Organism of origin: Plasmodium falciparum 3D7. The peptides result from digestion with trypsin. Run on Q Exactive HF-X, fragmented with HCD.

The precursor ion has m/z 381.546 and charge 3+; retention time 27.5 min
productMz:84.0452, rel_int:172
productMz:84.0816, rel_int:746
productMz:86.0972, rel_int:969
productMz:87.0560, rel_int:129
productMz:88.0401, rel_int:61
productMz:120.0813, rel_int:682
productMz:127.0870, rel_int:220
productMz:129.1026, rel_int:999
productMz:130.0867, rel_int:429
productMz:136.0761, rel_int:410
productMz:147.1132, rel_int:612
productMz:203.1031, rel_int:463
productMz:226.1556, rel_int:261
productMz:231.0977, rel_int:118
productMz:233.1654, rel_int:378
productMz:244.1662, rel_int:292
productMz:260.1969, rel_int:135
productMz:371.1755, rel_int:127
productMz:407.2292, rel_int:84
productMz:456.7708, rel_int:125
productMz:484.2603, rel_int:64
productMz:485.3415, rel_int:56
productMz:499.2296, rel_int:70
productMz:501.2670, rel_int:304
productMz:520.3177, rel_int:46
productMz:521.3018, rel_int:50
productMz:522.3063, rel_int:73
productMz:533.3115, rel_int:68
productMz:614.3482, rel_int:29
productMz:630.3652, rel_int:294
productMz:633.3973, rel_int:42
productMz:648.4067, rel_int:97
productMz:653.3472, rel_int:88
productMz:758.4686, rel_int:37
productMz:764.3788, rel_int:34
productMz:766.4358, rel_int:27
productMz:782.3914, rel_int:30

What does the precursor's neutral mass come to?
Neutral mass: 1141.616 Da; formula: (m/z − 1.00728) × 3.

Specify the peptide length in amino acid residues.
The peptide has 11 residues.

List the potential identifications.
1) TEGPKPAAMIK	very strong, 99%

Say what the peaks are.
Imm-E-H2O = 84.05, Imm-K-NH3 = 84.08, Imm-L/I = 86.10, y1-H2O = 129.10, y1-NH3 = 130.09, y1 = 147.11, a2 = 203.10, b2 = 231.10, y2 = 260.20, internal PAAM = 371.18, y9^2 = 456.77, internal PAAMI = 484.26, y5 = 533.31, y6 = 630.37

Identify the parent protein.
60S ribosomal protein L21 (PF3D7_1426000, Q8ILK3), residues 133 to 143.

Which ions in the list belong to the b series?
b2.

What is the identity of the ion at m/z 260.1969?
Assignment for m/z 260.1969: y2, i.e. the last 2 residues (IK), charge 1+.

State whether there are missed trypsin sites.
No missed sites.